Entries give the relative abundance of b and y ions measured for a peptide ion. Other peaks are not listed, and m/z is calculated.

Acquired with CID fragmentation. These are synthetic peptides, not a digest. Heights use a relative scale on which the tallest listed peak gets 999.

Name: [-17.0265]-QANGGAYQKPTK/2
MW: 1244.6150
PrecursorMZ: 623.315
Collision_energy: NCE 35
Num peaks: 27
183.076 10 b2+
248.160 100 y2+
297.119 140 b3+
345.213 959 y3+
354.141 410 b4+
382.719 140 y6++
411.162 999 b5+
418.237 90 y7++
446.748 200 y8++
451.212 20 b9++
473.308 509 y4+
475.259 300 y9++
482.199 979 b6+
499.738 40 b10++
532.280 410 y10++
550.262 70 b11++
567.799 30 y11++
601.367 569 y5+
645.263 280 b7+
764.430 879 y6+
773.321 40 b8+
835.467 390 y7+
892.489 280 y8+
901.416 20 b9+
949.510 80 y9+
998.469 40 b10+
1099.517 110 b11+

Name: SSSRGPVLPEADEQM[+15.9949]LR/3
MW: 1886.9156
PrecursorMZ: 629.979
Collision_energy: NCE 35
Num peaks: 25
288.203 20 y2+
392.719 60 b8++
404.187 10 y6++
435.238 30 y3+
439.705 30 y7++
441.246 20 b9++
505.767 60 b10++
541.285 140 b11++
552.753 999 y9++
563.297 60 y4+
598.799 40 b12++
609.295 110 y10++
663.320 40 b13++
671.347 80 b7+
692.340 40 y5+
727.350 30 b14++
784.431 569 b8+
800.867 50 b15++
807.367 100 y6+
857.433 90 y15++
878.404 50 y7+
1007.446 20 y8+
1010.527 20 b10+
1081.564 10 b11+
1104.499 110 y9+

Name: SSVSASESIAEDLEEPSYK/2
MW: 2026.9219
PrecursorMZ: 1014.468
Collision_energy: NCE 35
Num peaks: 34
310.176 20 y2+
397.208 40 y3+
432.209 20 b5+
494.261 869 y4+
519.241 20 b6+
623.304 320 y5+
648.284 30 b7+
735.316 30 b8+
752.346 220 y6+
755.351 10 y13++
834.386 20 y15++
848.400 60 b9+
865.430 160 y7+
877.902 50 y16++
919.437 70 b10+
927.436 30 y17++
970.952 50 y18++
980.457 410 y8+
1048.479 50 b11+
1109.500 569 y9+
1163.506 110 b12+
1180.537 999 y10+
1276.590 80 b13+
1293.621 210 y11+
1380.653 360 y12+
1405.633 220 b14+
1509.696 110 y13+
1534.676 629 b15+
1596.728 200 y14+
1631.728 20 b16+
1667.765 50 y15+
1718.760 20 b17+
1754.797 30 y16+
1881.824 80 b18+

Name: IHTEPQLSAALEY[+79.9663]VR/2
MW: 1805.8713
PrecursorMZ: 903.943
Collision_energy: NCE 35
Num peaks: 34
352.198 60 b3+
410.222 20 b7++
453.738 50 b8++
481.241 180 b4+
489.256 20 b9++
517.217 110 y3+
551.271 20 y9++
578.293 20 b5+
581.317 10 b11++
615.300 40 y10++
645.838 20 b12++
646.260 80 y4+
663.826 110 y11++
706.352 80 b6+
728.348 20 y12++
759.344 150 y5+
767.353 30 b13++
778.871 30 y13++
816.887 50 b14++
819.436 190 b7+
830.381 200 y6+
847.401 400 y14++
977.505 60 b9+
988.450 240 y8+
1048.542 80 b10+
1101.534 90 y9+
1161.626 110 b11+
1229.593 40 y10+
1290.669 90 b12+
1326.645 999 y11+
1455.688 60 y12+
1533.698 30 b13+
1556.736 380 y13+
1632.767 30 b14+

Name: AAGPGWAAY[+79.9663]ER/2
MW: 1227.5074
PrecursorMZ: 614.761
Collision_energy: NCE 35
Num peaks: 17
304.162 30 y2+
354.177 30 b5+
466.687 10 y7++
515.213 689 y8++
540.257 280 b6+
543.724 999 y9++
547.191 130 y3+
579.242 70 y10++
618.228 40 y4+
682.331 40 b8+
689.265 699 y5+
875.345 110 y6+
925.360 20 b9+
932.366 50 y7+
1029.419 30 y8+
1054.403 10 b10+
1086.440 20 y9+

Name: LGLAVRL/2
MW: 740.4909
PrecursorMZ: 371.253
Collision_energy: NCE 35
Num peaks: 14
132.102 30 y1+
171.113 270 b2+
284.197 350 b3+
286.200 500 y5++
288.203 140 y2+
305.705 180 b6++
314.711 20 y6++
355.234 280 b4+
387.271 559 y3+
454.302 70 b5+
458.309 999 y4+
571.393 659 y5+
610.404 100 b6+
628.414 440 y6+

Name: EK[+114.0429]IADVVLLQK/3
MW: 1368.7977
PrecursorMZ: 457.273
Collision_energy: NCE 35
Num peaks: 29
147.113 30 y1+
186.598 40 b2++
243.140 10 b3++
251.173 130 y4++
275.171 70 y2+
278.658 10 b4++
300.708 330 y5++
336.172 30 b5++
350.242 120 y6++
372.188 160 b2+
385.706 370 b6++
388.255 589 y3+
407.755 50 y7++
435.240 679 b7++
443.274 20 y8++
485.272 30 b3+
491.782 400 b8++
499.816 20 y9++
501.340 999 y4+
548.324 140 b9++
556.309 30 b4+
600.408 549 y5+
612.353 50 b10++
671.336 110 b5+
699.476 40 y6+
770.404 330 b6+
814.503 20 y7+
869.473 120 b7+
982.557 10 b8+

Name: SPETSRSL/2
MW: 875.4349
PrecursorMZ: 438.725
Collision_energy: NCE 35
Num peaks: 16
185.092 200 b2+
219.134 130 y2+
282.161 20 y5++
314.135 250 b3+
329.661 30 b6++
346.682 130 y6++
373.177 90 b7++
375.235 130 y3+
395.209 999 y7++
415.182 250 b4+
462.267 470 y4+
563.315 619 y5+
658.315 130 b6+
692.357 579 y6+
745.348 40 b7+
789.410 20 y7+

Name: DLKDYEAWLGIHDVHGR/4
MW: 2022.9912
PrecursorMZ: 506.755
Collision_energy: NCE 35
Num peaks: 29
185.103 20 y3++
229.118 20 b2+
232.140 30 y2+
234.638 80 y4++
335.186 90 y9+++
357.213 10 b3+
360.680 180 y6++
369.199 60 y3+
382.677 30 b6++
417.222 80 y7++
418.195 30 b7++
420.891 110 y11+++
445.733 999 y8++
468.268 40 y4+
511.235 20 b8++
567.777 40 b9++
583.295 70 y5+
595.315 180 y10++
596.288 200 b10++
599.301 130 y15+++
630.833 110 y11++
635.304 40 b5+
636.995 20 y16+++
720.354 40 y6+
721.359 20 b12++
764.346 80 b6+
778.873 130 b13++
835.383 160 b7+
1021.463 90 b8+

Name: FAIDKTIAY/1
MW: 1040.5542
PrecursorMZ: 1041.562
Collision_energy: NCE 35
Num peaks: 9
332.197 20 b3+
447.224 90 b4+
575.319 160 b5+
595.345 60 y5+
676.366 290 b6+
710.372 70 y6+
789.451 669 b7+
823.456 30 y7+
860.488 999 b8+